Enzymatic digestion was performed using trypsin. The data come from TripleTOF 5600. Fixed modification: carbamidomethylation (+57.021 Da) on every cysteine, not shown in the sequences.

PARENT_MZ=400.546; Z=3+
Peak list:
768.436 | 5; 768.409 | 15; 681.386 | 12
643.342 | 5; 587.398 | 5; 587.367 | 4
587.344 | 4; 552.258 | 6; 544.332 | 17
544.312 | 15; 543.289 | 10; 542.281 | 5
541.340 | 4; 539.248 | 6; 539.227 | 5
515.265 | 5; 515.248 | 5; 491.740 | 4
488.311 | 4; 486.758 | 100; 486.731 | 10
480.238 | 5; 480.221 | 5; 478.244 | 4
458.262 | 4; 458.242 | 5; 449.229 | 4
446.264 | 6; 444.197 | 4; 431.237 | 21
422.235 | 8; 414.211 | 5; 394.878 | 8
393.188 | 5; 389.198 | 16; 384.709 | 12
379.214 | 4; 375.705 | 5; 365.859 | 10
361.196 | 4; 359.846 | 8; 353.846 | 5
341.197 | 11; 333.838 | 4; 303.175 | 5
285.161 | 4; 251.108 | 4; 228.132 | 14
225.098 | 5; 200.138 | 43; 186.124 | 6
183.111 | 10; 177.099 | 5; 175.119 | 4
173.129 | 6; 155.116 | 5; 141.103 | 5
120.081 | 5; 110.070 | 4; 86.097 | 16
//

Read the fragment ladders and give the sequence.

The precursor's neutral mass is 1198.616 Da, given m/z 400.546 and charge 3+.

Series: y; read from: C-terminus; start: water plus a proton (19.018):
y1 175.119: +156.101 = R
y2 303.175: +128.056 = Q
y3 431.237: +128.062 = Q
y4 544.312: +113.075 = L/I
y5 681.386: +137.074 = H
y6 768.409: +87.023 = S
Between the last y ion and the whole peptide (MH+): 431.21 = an unread stretch

Together the steps give [gap 431.21]SHLQQR, with each open stretch written as its mass. Each L may be isoleucine.

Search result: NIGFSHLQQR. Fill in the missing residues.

- NIGF: calculated 431.217, observed 431.21
The peptide's calculated mass is 1198.621 Da.

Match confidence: 99%
Assigned peaks: 86.097 is immonium L/I, 110.070 is immonium H, 120.081 is immonium F, 175.119 is y1, 200.138 is a2, 225.098 is internal SH, 228.132 is b2, 303.175 is y2, 341.197 is y5²⁺, 375.705 is y6-H2O²⁺, 384.709 is y6²⁺, 394.878 is p-NH3³⁺, 414.211 is b4-H2O, 431.237 is y3, 449.229 is b8²⁺, 458.242 is y7²⁺, 478.244 is y8-NH3²⁺, 486.758 is y8²⁺, 543.289 is y9²⁺, 544.312 is y4, 681.386 is y5, 768.409 is y6